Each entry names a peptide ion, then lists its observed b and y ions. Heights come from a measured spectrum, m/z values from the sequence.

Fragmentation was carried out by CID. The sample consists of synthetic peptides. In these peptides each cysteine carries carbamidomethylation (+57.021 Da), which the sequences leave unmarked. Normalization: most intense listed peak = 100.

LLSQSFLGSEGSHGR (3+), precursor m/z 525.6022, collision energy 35
227.175 7 b2
393.678 2 y8²⁺
450.220 3 y9²⁺
513.253 5 y5
567.270 6 y11²⁺
631.300 4 y12²⁺
674.816 100 y13²⁺
676.366 2 b6
731.358 6 y14²⁺

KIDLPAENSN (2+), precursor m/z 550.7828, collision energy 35
220.093 4 y2
242.186 2 b2
334.136 8 y3
357.213 9 b3
463.178 5 y4
470.297 97 b4
484.756 9 b9²⁺
534.215 4 y5
567.350 4 b5
631.268 100 y6
638.387 10 b6
744.352 10 y7
767.430 22 b7
859.379 3 y8
881.473 10 b8
968.505 17 b9

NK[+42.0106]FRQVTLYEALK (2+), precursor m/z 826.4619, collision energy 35
260.197 9 y2
285.156 11 b2
331.234 21 y3
408.230 1 b6²⁺
432.224 7 b3
458.754 10 b7²⁺
460.277 14 y4
515.296 17 b8²⁺
588.325 32 b4
596.827 32 b9²⁺
610.854 2 y10²⁺
623.340 34 y5
661.349 53 b10²⁺
684.388 8 y11²⁺
696.867 35 b11²⁺
716.384 11 b5
736.424 14 y6
753.409 6 b12²⁺
769.440 3 y12²⁺
815.452 35 b6
837.472 11 y7
916.500 32 b7
936.540 5 y8
1029.584 100 b8
1064.599 11 y9
1192.647 46 b9
1220.700 5 y10
1321.690 71 b10
1367.768 3 y11
1392.727 71 b11
1505.811 58 b12

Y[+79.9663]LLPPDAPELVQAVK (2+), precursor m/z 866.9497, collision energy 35
357.121 2 b2
442.266 1 y8²⁺
470.205 1 b3
567.258 1 b4
632.351 100 y12²⁺
657.429 1 y6
688.893 7 y13²⁺
745.435 4 y14²⁺
779.338 2 b6
786.472 2 y7
850.375 7 b7
883.525 4 y8
954.562 2 y9
1166.642 3 y11
1189.554 1 b10
1263.694 7 y12
1288.622 2 b11
1586.787 1 b14

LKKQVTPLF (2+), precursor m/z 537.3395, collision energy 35
166.086 8 y1
242.186 12 b2
279.170 9 y2
349.732 1 b6²⁺
370.281 3 b3
376.223 57 y3
398.258 8 b7²⁺
454.800 100 b8²⁺
477.271 52 y4
480.797 19 y8²⁺
498.340 11 b4
576.339 1 y5
597.408 48 b5
698.456 93 b6
704.398 5 y6
795.509 10 b7
832.493 62 y7
908.593 15 b8
960.588 2 y8

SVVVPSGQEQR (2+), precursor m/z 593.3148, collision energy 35
187.108 4 b2
286.176 26 b3
385.245 28 b4
401.196 18 y7²⁺
450.730 12 y8²⁺
500.265 11 y9²⁺
569.329 1 b6
617.300 1 y5
704.332 2 y6
801.385 100 y7
900.453 11 y8
999.522 4 y9

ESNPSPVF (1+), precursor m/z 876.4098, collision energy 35
331.125 2 b3
362.207 39 y3
449.239 3 y4
515.210 19 b5
546.292 100 y5
612.262 1 b6
660.335 21 y6
711.331 57 b7

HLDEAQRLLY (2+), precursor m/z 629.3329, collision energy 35
251.150 22 b2
295.165 1 y2
347.661 7 b6²⁺
366.177 5 b3
425.712 11 b7²⁺
482.254 45 b8²⁺
495.220 5 b4
538.796 100 b9²⁺
564.350 4 y4
566.257 3 b5
692.409 5 y5
694.315 3 b6
763.446 9 y6
850.417 2 b7
892.489 14 y7
963.501 4 b8
1007.516 57 y8
1076.585 3 b9
1120.600 12 y9

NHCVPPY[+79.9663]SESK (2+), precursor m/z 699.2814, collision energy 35
234.145 2 y2
252.109 11 b2
395.655 1 y6²⁺
412.140 11 b3
450.219 3 y4
493.715 15 y8²⁺
511.208 44 b4
573.730 2 y9²⁺
608.261 2 b5
626.229 2 b10²⁺
642.260 14 y10²⁺
790.302 3 y6
887.355 100 y7
948.343 2 b7
986.423 11 y8
1146.454 9 y9
1164.418 2 b9

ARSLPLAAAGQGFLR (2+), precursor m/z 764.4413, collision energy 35
228.146 6 b2
288.203 4 y2
315.178 10 b3
355.221 1 b7²⁺
390.740 1 b8²⁺
410.227 2 y8²⁺
426.259 2 b9²⁺
428.262 13 b4
435.271 1 y3
454.769 8 b10²⁺
492.293 7 y4
525.314 3 b5
547.309 10 b12²⁺
550.814 8 y11²⁺
607.356 2 y12²⁺
620.352 4 y5
620.844 3 b13²⁺
638.398 11 b6
650.872 3 y13²⁺
677.373 19 y6
709.436 17 b7
728.923 5 y14²⁺
748.410 24 y7
780.473 14 b8
819.447 29 y8
851.510 17 b9
890.484 31 y9
908.531 8 b10
1003.568 10 y10
1036.590 13 b11
1093.611 12 b12
1100.621 100 y11
1213.705 21 y12
1240.680 15 b13
1300.737 48 y13
1353.764 24 b14

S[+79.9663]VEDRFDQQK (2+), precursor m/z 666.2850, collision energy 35
267.074 3 b2
275.171 14 y2
333.166 2 y5²⁺
396.117 3 b3
403.230 38 y3
411.217 29 y6²⁺
465.174 3 b7²⁺
468.730 55 y7²⁺
511.144 8 b4
518.257 13 y4
529.203 4 b8²⁺
533.252 40 y8²⁺
582.786 100 y9²⁺
593.232 14 b9²⁺
814.313 8 b6
821.426 29 y6
929.340 45 b7
936.453 9 y7
1057.399 7 b8
1185.457 8 b9

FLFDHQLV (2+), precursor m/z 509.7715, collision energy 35
231.170 9 y2
248.648 9 y4²⁺
261.160 18 b2
379.695 9 y6²⁺
394.690 14 b6²⁺
408.228 7 b3
436.237 5 y7²⁺
451.232 98 b7²⁺
496.288 5 y4
611.315 14 y5
660.314 7 b5
758.383 100 y6
788.373 11 b6
871.467 7 y7
901.457 45 b7

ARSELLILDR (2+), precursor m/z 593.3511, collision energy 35
175.119 16 y1
228.146 5 b2
290.146 3 y2
315.178 2 b3
392.240 1 b7²⁺
403.230 10 y3
444.220 15 b4
516.314 14 y4
557.304 7 b5
557.833 2 y9²⁺
629.398 17 y5
670.388 16 b6
742.482 27 y6
783.472 28 b7
871.525 8 y7
896.556 15 b8
958.557 38 y8
1011.583 100 b9